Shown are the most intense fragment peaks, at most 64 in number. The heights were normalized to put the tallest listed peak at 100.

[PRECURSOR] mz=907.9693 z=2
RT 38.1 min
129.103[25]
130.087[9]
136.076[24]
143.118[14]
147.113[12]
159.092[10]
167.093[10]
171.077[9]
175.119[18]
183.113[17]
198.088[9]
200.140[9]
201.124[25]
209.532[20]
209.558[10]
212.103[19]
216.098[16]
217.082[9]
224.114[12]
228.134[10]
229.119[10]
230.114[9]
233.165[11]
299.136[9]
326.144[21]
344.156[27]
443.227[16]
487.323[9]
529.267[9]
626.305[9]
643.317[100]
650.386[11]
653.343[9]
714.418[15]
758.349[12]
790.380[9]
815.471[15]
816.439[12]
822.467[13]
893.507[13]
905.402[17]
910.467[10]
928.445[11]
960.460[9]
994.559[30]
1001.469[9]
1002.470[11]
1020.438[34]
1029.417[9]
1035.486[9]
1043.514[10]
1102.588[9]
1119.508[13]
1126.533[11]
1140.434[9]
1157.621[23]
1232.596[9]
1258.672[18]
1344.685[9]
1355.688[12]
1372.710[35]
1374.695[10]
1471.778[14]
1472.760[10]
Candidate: NTQVNTYTATAYQVLK
Confidence: 99%
Elemental formula: C80H127N21O27
Bond coverage: 11 of 15
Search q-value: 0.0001
Organism: Toxoplasma gondii
Labelled peaks: 129.103 y1-H2O, 130.087 y1-NH3, 136.076 imm(Y), 147.113 y1, 198.088 b2-H2O, 216.098 b2, 326.144 b3-H2O, 344.156 b3, 443.227 b4, 487.323 y4, 650.386 y5, 822.467 y7, 893.507 y8, 905.402 b8-NH3, 994.559 y9, 1157.621 y10, 1258.672 y11, 1355.688 y12-NH3, 1372.710 y12, 1471.778 y13

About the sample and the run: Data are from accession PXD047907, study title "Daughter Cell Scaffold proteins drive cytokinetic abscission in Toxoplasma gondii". Derived from Toxoplasma gondii GT1. The study characterises Daughter Cell Scaffold proteins (DCS1, DCS2, PP2A-B2/DCS3) needed for cytokinetic abscission in Toxoplasma gondii tachyzoites. HA-tagged auxin-degradable strains and the parental Tir1 strain were used in anti-HA co-immunoprecipitations, with input and bound fractions analysed by mass spectrometry to find interacting partners. Experimental condition: material: tachyzoites. Digestion protease: trypsin. Recorded on Q Exactive.